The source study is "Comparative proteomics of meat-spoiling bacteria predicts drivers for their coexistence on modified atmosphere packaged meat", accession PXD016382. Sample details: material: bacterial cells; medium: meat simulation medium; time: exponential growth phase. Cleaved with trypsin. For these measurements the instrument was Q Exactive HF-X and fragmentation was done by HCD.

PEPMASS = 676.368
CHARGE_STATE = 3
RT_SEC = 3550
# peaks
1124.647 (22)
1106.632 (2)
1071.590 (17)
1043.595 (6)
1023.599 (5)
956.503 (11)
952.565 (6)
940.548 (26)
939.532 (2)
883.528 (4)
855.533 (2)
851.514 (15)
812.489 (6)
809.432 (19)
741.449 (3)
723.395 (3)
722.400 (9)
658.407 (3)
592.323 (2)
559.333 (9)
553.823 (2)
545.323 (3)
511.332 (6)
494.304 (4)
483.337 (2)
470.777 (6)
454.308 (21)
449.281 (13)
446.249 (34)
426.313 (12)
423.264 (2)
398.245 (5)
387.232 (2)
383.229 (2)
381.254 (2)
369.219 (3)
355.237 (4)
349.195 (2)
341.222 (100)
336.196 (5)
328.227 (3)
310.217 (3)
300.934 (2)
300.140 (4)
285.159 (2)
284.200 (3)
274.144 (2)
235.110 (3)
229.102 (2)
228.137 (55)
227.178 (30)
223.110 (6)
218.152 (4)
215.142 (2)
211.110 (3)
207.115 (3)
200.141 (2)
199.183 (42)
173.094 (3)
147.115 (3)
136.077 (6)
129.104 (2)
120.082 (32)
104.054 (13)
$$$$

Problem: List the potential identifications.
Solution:
- AGFIRPVAAGMFSYLPMAK (99%)

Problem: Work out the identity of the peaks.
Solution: 147.115 -> y1; 218.152 -> y2; 349.195 -> y3; 446.249 -> y4; 559.333 -> y5; 722.400 -> y6; 809.432 -> y7; 956.503 -> y8; 545.323 -> b5; 741.449 -> b7; 812.489 -> b8; 883.528 -> b9; 940.548 -> b10; 470.777 -> b10(2+); 1071.590 -> b11; 129.104 -> y1-18; 200.141 -> y2-18; 855.533 -> a9; 1043.595 -> a11; 300.140 -> PMA internal; 104.054 -> Imm-M; 120.082 -> Imm-F; 136.077 -> Imm-Y
Apparently also in the isolation window: IITATPFIAYIK [z=2] - 227.178 -> b2; 328.227 -> b3; 423.264 -> y3; 494.304 -> y4; 851.514 -> y7; 952.565 -> y8; 1023.599 -> y9; 1124.647 -> y10